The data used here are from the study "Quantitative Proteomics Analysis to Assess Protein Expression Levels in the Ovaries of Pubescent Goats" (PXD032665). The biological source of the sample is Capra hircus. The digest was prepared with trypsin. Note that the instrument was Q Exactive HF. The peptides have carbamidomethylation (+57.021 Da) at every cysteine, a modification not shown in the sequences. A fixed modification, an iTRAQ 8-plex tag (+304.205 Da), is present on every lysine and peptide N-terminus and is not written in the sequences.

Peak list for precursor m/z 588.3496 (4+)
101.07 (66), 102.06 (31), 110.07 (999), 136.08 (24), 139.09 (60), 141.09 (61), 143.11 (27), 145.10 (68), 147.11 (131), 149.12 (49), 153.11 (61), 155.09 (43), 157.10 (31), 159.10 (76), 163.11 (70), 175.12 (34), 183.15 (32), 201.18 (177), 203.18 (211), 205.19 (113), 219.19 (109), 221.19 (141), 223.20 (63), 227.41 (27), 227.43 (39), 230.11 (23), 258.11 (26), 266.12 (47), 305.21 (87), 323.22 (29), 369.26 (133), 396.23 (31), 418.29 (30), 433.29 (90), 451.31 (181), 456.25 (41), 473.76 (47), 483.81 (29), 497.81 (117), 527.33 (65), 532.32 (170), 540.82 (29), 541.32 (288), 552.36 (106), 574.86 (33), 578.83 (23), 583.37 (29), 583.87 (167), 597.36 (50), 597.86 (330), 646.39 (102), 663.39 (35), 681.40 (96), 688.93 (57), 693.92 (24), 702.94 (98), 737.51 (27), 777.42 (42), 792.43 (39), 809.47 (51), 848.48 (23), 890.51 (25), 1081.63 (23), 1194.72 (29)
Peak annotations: 101.07 is imm. Q, 102.06 is imm. E, 110.07 is imm. H, 258.11 is int QE, 266.12 is int HQ, 305.21 is cleaved tag, 369.26 is b1²⁺, 396.23 is y4-H2O²⁺, 433.29 is b2²⁺, 451.31 is y1, 473.76 is y5²⁺, 497.81 is b3²⁺, 532.32 is b4-H2O²⁺, 541.32 is b4²⁺, 552.36 is y2, 578.83 is y7²⁺, 597.86 is b5²⁺, 646.39 is b6²⁺, 663.39 is y3-H2O, 681.40 is y3, 693.92 is b7-H2O²⁺, 702.94 is b7²⁺, 737.51 is b1, 792.43 is y4-NH3, 809.47 is y4, 1081.63 is b4, 1194.72 is b5
Top hit: KQESLPLHQETK
How sure: 99%
Other possibilities: n/a
Mods: only the fixed ones
Molecular formula: C83[13C]21H176N27[15N]3O30
Error: -3.9 ppm
Share of listed intensity explained: 59%
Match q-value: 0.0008